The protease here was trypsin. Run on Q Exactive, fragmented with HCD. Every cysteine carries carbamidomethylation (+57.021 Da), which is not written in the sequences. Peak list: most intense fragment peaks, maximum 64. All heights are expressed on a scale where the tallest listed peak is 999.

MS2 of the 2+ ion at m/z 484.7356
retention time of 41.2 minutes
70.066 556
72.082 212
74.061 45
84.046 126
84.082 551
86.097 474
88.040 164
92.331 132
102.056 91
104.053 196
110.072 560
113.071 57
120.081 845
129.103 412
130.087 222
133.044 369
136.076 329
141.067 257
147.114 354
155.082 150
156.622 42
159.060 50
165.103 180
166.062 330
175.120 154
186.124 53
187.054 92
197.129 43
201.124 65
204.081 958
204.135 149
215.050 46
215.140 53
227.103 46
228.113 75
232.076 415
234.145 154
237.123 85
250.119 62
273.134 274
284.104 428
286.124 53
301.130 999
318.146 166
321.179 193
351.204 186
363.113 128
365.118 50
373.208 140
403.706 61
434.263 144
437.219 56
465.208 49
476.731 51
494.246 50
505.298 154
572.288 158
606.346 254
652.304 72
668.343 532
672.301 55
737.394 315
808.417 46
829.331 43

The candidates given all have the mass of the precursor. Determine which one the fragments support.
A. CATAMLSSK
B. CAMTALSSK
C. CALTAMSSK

B: CAMTALSSK.

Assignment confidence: confident
Ions assigned:
74.061	imm T
84.082	imm K-NH3
86.097	imm L/I
104.053	imm M
129.103	y1-H2O
130.087	y1-NH3
133.044	a1
147.114	y1
204.081	a2
232.076	b2
234.145	y2
321.179	y3
363.113	b3
373.208	TALS internal
434.263	y4
505.298	y5
606.346	y6
737.394	y7
808.417	y8